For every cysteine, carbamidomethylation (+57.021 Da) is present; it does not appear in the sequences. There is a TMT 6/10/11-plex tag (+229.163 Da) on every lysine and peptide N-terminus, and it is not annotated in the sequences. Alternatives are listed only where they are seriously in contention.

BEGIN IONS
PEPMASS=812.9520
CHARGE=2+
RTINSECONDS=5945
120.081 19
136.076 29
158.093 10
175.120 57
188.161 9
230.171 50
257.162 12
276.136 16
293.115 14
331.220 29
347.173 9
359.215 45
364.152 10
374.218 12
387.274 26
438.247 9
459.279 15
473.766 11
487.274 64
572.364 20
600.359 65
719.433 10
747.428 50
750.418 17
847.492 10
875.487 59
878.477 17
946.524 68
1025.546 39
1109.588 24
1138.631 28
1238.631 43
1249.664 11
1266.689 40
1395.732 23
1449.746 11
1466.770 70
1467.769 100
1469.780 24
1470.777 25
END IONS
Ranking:
1. EQLFQAYEIVR	almost certain
Mods: only the fixed ones
Formula: C72[13C]4H118N17[15N]O21
Theoretical neutral mass: 1623.8823 Da
Error: +4.4 ppm
Cleavages seen: 9 of 10
Measured neutral mass: 1623.889 Da
Fragment assignments:
- b6+, 946.524
- b3+, 600.359
- b2+, 487.274
- b5+, 875.487
- y1+, 175.120
- b4+, 747.428
- tag ion, 230.171
- b1+, 359.215
- b8+, 1238.631
- y10+, 1266.689
- y8+, 1025.546
- imm(Y), 136.076
- a1+, 331.220
- y9+, 1138.631
- y3+, 387.274
- b7+, 1109.588
- a3+, 572.364
- imm(F), 120.081
- y6+, 750.418
- y7+, 878.477
- int FQ, 276.136
- a2+, 459.279
- int YE, 293.115
- y2-NH3+, 257.162
- y10-NH3+, 1249.664
- a4+, 719.433
- a5+, 847.492
- int AYE, 364.152
- y1-NH3+, 158.093
- int FQA, 347.173

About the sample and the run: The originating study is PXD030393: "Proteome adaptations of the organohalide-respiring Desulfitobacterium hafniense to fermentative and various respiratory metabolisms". Biological source: Desulfitobacterium hafniense DCB-2. Experimental condition: strain: DCB-2; material: cells; extract: OFF-Gel peptide fraction; fraction: 02. Digestion was done with trypsin. Spectra from Orbitrap Fusion Lumos, fragmentation method HCD.